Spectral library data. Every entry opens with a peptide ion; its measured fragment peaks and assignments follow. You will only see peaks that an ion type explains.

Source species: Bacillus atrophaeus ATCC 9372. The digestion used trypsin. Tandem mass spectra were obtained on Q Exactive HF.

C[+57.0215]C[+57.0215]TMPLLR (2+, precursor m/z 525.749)
86.097 999 Imm-L/I
133.043 330 a1
175.118 330 y1
249.673 106 y4^2
321.067 206 b2
404.105 150 b3-H2O
422.115 251 b3
498.339 789 y4
517.237 133 precursor-NH3^2
629.376 322 y5
730.426 846 y6
ID confidence: 99%

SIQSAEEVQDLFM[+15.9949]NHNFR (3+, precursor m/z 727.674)
173.128 999 a2
175.118 297 y1
201.123 252 b2
322.186 156 y2
783.361 156 y12^2
834.369 190 y6
847.881 197 y13^2
921.903 201 b16-NH3^2
926.913 224 y15^2
1209.541 183 y9
ID confidence: 99%

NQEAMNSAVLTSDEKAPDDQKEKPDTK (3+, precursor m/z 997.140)
226.081 763 b2-NH3
243.107 999 b2
248.160 314 y2
355.123 180 b3-NH3
372.149 669 b3
426.158 296 b4-NH3
443.187 403 b4
460.238 692 y4
588.338 220 y5
717.370 242 y6
966.465 230 y17^2
966.960 351 y17^2+i
973.520 222 y8
1022.990 229 y18^2
1023.487 406 y18^2+i
1072.522 258 y19^2
1108.035 303 y20^2
1151.576 313 y21^2
1208.586 419 y22^2
1274.106 629 y23^2
1300.619 447 y11
1309.636 876 y24^2
1365.156 229 y25-H2O^2
1365.640 403 y25-NH3^2
1371.654 393 y12
1374.146 483 y25^2
ID confidence: 99%